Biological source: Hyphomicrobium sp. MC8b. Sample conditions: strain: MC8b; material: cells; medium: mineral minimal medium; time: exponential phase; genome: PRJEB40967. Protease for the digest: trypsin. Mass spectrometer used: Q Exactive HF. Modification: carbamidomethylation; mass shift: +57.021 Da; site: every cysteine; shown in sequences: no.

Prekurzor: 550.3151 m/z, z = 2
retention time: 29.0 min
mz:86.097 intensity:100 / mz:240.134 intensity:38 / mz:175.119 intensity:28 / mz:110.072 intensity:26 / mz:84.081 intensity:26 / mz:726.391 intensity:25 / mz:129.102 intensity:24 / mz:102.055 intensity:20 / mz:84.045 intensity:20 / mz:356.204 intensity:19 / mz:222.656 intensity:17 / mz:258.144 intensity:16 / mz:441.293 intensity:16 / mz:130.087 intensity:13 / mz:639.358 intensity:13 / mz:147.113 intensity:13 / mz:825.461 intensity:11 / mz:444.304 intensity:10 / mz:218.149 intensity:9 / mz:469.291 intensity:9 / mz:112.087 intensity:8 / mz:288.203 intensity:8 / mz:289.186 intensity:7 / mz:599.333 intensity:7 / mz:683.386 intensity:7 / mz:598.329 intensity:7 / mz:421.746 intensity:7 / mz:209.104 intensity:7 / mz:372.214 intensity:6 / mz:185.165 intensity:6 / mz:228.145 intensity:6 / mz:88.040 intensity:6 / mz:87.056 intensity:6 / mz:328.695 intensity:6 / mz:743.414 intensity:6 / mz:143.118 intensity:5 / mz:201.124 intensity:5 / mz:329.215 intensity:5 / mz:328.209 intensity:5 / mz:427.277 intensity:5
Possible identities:
1. GSLVSPDRLR 99%
Elemental formula: C46H82N16O15; Theoretical neutral mass: 1098.6146 Da; Precursor error: +1.0 ppm; Bonds covered: 6 of 9; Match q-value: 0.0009; Neutral mass: 1098.616 Da; Residues the ladder does not order: G1-L3, P6-D7
What each peak is: 175.119 [y1]; 288.203 [y2]; 444.304 [y3]; 328.695 [y5²⁺]; 743.414 [y6]; 372.214 [y6²⁺]; 421.746 [y7²⁺]; 258.144 [b3]; 427.277 [y3-NH3]; 639.358 [y5-NH3]; 726.391 [y6-NH3]; 825.461 [y7-NH3]; 240.134 [b3-H2O]; 201.124 [internal-SL]; 86.097 [imm L/I]; 88.040 [imm D]; 112.087 [imm R-NH3]